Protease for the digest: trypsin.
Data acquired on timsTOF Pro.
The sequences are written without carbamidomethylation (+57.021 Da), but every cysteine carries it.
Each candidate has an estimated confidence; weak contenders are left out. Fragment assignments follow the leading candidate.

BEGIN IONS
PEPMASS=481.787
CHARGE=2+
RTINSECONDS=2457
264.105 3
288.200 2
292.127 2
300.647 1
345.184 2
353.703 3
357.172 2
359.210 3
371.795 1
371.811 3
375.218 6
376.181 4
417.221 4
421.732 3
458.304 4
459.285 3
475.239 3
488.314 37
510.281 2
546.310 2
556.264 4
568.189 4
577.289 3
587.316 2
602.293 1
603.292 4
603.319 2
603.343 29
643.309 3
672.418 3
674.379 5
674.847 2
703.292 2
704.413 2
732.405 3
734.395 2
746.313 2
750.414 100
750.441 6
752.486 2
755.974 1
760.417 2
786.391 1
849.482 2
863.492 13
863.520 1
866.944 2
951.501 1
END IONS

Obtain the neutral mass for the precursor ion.
The value is 961.559 Da, the product of (m/z − 1.00728) and 2.

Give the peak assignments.
y6 750.414
y4 488.314
y5 603.343
y7 863.492
internal IFD 376.181
y6-18 732.405
y2 288.200

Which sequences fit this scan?
VIFDLSLR
Match confidence: secure

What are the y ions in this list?
y2, y4, y5, y6 and y7.

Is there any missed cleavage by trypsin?
No.